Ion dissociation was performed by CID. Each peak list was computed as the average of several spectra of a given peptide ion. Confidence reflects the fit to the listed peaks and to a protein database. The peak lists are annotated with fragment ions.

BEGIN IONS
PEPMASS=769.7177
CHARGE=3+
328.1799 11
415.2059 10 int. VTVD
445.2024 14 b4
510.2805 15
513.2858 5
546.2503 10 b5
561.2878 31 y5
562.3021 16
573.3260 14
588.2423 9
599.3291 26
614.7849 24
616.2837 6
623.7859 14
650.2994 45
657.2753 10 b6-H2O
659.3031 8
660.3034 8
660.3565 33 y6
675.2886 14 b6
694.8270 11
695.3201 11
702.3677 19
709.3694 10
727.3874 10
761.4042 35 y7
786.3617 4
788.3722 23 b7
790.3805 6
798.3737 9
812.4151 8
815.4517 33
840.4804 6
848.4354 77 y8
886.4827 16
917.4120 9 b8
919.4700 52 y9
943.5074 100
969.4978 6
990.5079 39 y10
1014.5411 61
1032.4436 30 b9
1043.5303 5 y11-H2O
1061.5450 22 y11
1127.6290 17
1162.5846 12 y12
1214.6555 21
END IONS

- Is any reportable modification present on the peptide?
  Yep: oxidation on M1.

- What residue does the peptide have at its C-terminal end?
  Arginine, symbol R.

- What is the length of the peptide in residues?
  A total of 22 residues.

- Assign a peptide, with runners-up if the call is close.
  M[+15.9949]SPITEIEDITAAASTVTVDAR
ID confidence: 99%
Other candidates: none

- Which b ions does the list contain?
  b4, b5, b6, b7, b8 and b9.